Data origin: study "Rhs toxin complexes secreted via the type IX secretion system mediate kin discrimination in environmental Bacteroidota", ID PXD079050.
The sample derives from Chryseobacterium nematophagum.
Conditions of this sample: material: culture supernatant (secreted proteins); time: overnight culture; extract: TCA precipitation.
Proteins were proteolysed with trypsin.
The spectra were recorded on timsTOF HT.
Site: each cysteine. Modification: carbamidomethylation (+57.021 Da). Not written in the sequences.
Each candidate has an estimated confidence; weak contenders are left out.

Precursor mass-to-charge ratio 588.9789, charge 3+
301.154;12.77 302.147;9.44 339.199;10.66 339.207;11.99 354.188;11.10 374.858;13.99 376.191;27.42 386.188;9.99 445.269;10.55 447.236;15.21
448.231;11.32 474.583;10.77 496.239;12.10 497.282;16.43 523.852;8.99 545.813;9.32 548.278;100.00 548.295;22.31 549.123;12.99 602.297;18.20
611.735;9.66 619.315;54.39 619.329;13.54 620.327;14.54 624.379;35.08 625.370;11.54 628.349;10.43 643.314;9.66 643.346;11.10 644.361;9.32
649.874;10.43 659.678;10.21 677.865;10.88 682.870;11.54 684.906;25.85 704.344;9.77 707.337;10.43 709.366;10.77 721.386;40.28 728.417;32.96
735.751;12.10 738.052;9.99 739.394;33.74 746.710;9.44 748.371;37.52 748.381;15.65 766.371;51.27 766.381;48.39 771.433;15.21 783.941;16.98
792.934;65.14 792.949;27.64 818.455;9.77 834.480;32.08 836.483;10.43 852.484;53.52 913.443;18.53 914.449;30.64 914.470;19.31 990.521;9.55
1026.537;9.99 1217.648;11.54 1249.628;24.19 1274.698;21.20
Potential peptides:
  EVKPGDLLFFATAGGSR, secure, 99%
Molecular formula: C80H125N21O24; Calculated mass: 1763.9206 Da; Precursor mass error: -3.3 ppm; Intensity explained: 43%; Backbone bonds with an ion: 8 of 16; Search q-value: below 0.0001; Observed mass: 1763.915 Da
Peak identities:
376.191: y4
447.236: y5
548.278: y6
619.315: y7
766.381: y8
913.443: y9
1026.537: y10
818.455: y16²⁺
739.394: b7
852.484: b8
1217.648: b11
302.147: y3-NH3
602.297: y7-NH3
301.154: y7-H2O²⁺
748.371: y8-H2O
448.231: y9-H2O²⁺
339.199: b3-H2O
721.386: b7-H2O
834.480: b8-H2O
643.346: internal PGDLLF